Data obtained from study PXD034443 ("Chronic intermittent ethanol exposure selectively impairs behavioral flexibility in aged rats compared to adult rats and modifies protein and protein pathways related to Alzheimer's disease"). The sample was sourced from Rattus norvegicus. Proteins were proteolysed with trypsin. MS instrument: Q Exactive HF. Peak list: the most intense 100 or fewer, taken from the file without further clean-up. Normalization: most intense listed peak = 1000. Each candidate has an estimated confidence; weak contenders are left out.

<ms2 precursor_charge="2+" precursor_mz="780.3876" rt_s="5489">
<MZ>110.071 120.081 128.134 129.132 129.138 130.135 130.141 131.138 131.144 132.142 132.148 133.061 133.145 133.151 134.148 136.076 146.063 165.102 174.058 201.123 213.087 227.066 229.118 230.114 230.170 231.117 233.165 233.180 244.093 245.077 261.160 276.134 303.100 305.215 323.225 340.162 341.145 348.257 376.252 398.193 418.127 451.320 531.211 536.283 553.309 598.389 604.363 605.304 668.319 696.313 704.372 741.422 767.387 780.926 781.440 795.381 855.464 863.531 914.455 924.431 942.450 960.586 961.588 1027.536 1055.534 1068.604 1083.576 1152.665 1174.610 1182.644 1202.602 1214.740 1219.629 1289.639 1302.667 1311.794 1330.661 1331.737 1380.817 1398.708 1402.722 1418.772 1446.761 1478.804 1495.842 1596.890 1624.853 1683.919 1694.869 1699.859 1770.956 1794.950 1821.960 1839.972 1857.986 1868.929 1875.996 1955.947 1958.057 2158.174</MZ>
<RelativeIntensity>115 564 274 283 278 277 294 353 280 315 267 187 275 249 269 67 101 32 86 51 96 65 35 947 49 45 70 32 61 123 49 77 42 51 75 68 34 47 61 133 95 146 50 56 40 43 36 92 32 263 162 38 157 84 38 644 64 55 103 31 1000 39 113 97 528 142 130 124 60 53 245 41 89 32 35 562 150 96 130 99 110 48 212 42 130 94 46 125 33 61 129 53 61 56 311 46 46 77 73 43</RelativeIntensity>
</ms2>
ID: [TMTpro]-AC[Carbamidomethyl]C[Carbamidomethyl]VFIFQPN - 99%
Modified residues: a TMTpro tag on the N-terminus, carbamidomethylation on C2 and carbamidomethylation on C3 | Molecular formula: C64[13C]7H107N15[15N]2O18S2 | Monoisotopic mass: 1558.7597 Da | Mass error: +0.6 ppm | Matched intensity: 61% | Cleavages seen: 8 of 9 | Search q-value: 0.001 | Neutral mass: 1558.761 Da | Peptide ends: one end was not made by the enzyme
Fragment annotation: b5 at 942.450; y2 at 230.114; b4 at 795.381; imm(F) at 120.081; b6 at 1055.534; reporter at 131.138; reporter at 132.142; reporter at 130.141; reporter at 129.132; reporter at 131.144; reporter at 129.138; reporter at 130.135; reporter at 133.145; reporter at 128.134; reporter at 134.148; reporter at 132.148; b3 at 696.313; reporter at 133.151; b7 at 1202.602; a4 at 767.387; b8 at 1330.661; a5 at 914.455; a6 at 1027.536; y2-NH3 at 213.087; internal-FQ at 276.134; internal-FI-CO at 233.165; y3-H2O at 340.162; b1 at 376.252; a7 at 1174.610; b2 at 536.283; tag ion at 305.215; internal-FI at 261.160; a1 at 348.257; y2 13C at 231.117; a8 at 1302.667; y3-NH3 at 341.145; a3 at 668.319; b5-H2O at 924.431